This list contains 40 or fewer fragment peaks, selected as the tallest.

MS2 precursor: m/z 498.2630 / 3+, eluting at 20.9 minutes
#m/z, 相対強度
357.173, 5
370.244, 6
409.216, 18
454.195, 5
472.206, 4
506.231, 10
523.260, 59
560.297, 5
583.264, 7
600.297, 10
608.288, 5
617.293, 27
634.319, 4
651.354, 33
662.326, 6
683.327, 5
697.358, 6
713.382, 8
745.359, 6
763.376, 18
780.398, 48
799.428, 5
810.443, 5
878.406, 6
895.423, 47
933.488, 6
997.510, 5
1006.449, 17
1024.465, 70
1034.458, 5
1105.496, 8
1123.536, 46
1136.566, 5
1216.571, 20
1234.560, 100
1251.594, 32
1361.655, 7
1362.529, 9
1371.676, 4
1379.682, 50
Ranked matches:
- LKQVEDEKNSFR (high)
Modified residues: none | Precursor error: -0.7 ppm | Explained intensity: 81% | Cleavages seen: 9 of 11 | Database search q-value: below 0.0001 | Protein's organism: Homo sapiens | Residues the ladder does not order: S10-R12
Annotation: 1234.560 (y10-NH3); 1024.465 (y8); 523.260 (y4); 1379.682 (y11); 780.398 (y6); 895.423 (y7); 1123.536 (y9); 651.354 (y5); 1251.594 (y10); 617.293 (y10-H2O^2+); 409.216 (y3); 763.376 (y6-NH3); 1006.449 (y8-H2O); 506.231 (y4-NH3); 713.382 (b6); 878.406 (y7-NH3); 370.244 (b3); 357.173 (int QVE)

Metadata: Source organism: Homo sapiens. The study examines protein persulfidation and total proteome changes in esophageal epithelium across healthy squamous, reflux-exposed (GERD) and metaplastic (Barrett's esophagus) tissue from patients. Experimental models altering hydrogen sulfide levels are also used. Sample conditions: material: esophageal biopsy. Digestion enzyme: trypsin. Which instrument? timsTOF Pro 2.